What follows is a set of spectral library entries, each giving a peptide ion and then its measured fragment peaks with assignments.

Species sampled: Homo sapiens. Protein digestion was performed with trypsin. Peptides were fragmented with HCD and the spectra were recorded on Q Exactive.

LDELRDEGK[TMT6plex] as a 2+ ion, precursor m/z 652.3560
173.149;5 183.113;4 197.129;4 201.124;9 [a2] 215.139;6 225.124;4
229.118;33 [b2] 230.170;50 [intact tag] 235.119;4 245.077;13 [internal-DE] 248.180;4 253.166;9
255.108;2 330.166;3 [a3] 340.150;2 [b3-H2O] 358.161;33 [b3] 376.275;12 [y1] 399.235;4 [internal-ELR]
408.724;11 [y5-NH3^2+] 417.236;8 [y5^2+] 433.297;48 [y2] 473.779;71 [y6^2+] 514.262;6 [internal-DELR] 529.295;11 [y7-H2O^2+]
530.312;6 538.301;100 [y7^2+] 544.328;8 [y3-H2O] 562.340;33 [y3] 589.293;5 595.813;5 [y8^2+]
615.403;4 627.346;8 [b5] 630.702;3 631.035;4 643.303;5 643.354;5 [parent-H2O^2+]
643.843;3 [parent-NH3^2+] 645.356;12 659.358;3 [y4-H2O] 670.391;4 677.367;49 [y4] 718.337;9
742.372;11 [b6] 788.427;5 789.427;7 791.438;6 792.435;8 816.441;22 [y5-NH3]
843.421;7 [a7] 867.994;4 871.412;11 [b7] 903.454;3 918.470;12 920.481;10
921.475;12 929.526;7 [y6-NH3] 946.444;23 1074.540;6 1128.557;6 1129.556;11
1131.564;11 1145.580;13 1146.578;49 1148.588;49
Match confidence: 99%